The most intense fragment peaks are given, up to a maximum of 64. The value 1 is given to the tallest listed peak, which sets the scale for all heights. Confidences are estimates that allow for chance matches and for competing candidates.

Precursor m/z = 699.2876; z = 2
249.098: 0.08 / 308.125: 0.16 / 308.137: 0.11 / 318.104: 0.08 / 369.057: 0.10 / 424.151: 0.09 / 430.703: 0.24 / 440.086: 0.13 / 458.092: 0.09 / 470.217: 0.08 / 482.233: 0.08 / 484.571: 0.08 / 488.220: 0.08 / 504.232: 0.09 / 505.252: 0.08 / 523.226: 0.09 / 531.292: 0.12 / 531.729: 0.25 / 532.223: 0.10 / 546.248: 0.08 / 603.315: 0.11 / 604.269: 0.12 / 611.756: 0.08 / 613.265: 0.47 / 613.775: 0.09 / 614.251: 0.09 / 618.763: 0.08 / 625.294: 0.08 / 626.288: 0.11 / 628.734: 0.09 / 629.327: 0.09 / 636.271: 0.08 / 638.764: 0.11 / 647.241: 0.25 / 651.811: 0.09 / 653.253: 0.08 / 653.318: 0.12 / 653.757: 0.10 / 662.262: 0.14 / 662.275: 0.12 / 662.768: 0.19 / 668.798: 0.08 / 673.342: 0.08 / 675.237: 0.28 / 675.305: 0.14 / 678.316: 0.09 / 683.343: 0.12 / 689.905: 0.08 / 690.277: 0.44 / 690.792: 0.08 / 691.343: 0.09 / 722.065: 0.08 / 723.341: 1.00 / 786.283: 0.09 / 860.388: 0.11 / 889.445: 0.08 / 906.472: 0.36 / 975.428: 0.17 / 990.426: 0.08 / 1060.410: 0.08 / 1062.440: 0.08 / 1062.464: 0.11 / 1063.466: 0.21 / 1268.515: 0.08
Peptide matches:
1. (+57.02)-DYSDHPSGGSYR: more likely than not
2. D(+57.02)YSDHPSGGSYR: less likely
The site of the modification is ambiguous.
Precursor neutral mass: 1396.561 Da
Explained peaks for the first candidate: y4 (482.233), y6 (626.288), y7 (723.341), y8 (860.388), y8^2 (430.703), y9 (975.428), y9^2 (488.220), y10 (1062.464), y10^2 (531.729), y11^2 (613.265), b5 (675.237), b10 (1060.410), y10-NH3^2 (523.226), y11-H2O^2 (604.269), b2-H2O (318.104), a2 (308.125), a5 (647.241), prec-H2O^2 (690.277)

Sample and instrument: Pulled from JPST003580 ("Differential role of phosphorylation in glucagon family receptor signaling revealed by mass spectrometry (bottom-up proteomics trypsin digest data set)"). The biological source of the sample is Homo sapiens. The study asks which C-terminal tail residues of glucagon-family class B1 GPCRs (GCGR, GIPR, GLP-1R) become phosphorylated after agonist stimulation. In this bottom-up dataset, HEK293-derived cells transiently expressing FLAG-tagged GCGR or GIPR were stimulated for 10 min with 1 µM native peptide agonist or DMSO vehicle. In a further GCGR experiment, cells were treated with a biotinylated agonist or antagonist and the receptor was enriched on streptavidin. Receptors were immunoprecipitated or enriched and digested with trypsin for phosphopeptide quantification. Sample conditions: strain: FreeStyle 293-F; material: cells; treatment: vehicle (DMSO); time: 10 min. Digestion: trypsin.